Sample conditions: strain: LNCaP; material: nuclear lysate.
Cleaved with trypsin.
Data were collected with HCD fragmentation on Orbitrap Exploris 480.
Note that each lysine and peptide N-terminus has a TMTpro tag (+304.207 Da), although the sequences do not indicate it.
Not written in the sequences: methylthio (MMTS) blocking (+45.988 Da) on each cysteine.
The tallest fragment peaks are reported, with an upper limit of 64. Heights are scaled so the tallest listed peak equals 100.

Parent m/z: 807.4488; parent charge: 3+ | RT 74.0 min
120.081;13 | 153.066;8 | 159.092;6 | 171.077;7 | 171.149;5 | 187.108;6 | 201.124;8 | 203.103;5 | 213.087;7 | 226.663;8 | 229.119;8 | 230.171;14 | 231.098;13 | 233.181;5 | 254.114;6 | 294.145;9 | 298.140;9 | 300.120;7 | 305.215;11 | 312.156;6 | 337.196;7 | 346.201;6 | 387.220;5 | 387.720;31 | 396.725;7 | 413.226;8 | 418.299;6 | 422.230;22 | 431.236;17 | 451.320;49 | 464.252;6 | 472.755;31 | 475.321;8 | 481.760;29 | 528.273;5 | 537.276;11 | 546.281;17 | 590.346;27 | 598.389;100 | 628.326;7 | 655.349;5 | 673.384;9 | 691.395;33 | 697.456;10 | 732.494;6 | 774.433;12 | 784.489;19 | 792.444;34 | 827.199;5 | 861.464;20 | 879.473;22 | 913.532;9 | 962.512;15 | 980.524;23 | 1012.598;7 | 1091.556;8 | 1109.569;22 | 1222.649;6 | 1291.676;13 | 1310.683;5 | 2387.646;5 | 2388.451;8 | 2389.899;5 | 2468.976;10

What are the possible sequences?
GLDTTSTELSVVESVFK
Confidence in the match: 99%

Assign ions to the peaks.
immonium F at 120.081; int. SV at 187.108; int. LS at 201.124; int. TT at 203.103; int. TE-H2O at 213.087; int. LD at 229.119; int. TE at 231.098; intact tag at 305.215; y1+ at 451.320; b2+ at 475.321; b3+ at 590.346; y2+ at 598.389; b4-H2O+ at 673.384; b4+ at 691.395; y3+ at 697.456; b5-H2O+ at 774.433; y4+ at 784.489; b5+ at 792.444; b6-H2O+ at 861.464; b6+ at 879.473; y5+ at 913.532; b7-H2O+ at 962.512; b7+ at 980.524; y6+ at 1012.598; b8-H2O+ at 1091.556; b8+ at 1109.569; b9+ at 1222.649; b10-H2O+ at 1291.676